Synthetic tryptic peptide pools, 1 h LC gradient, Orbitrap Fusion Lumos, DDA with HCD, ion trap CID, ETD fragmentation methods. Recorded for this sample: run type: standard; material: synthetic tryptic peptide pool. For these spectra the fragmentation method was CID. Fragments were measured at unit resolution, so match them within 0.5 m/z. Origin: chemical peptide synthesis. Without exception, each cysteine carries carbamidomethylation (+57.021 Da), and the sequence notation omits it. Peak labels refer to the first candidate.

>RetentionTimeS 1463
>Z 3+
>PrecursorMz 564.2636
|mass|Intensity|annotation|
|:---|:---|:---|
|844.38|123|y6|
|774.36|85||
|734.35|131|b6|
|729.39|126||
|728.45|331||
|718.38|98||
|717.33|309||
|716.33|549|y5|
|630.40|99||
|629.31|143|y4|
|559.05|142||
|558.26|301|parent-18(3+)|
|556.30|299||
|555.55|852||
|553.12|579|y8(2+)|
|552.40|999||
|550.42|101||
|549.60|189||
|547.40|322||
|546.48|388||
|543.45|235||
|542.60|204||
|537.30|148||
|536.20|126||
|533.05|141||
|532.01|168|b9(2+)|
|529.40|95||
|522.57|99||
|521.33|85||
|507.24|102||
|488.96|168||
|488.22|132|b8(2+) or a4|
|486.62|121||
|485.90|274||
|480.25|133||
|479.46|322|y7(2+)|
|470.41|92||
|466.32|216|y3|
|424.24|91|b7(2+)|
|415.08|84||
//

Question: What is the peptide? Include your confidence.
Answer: EKEEAM(+15.99)IQSYYQR (near certain)

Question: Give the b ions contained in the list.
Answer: b6, b7 and b9.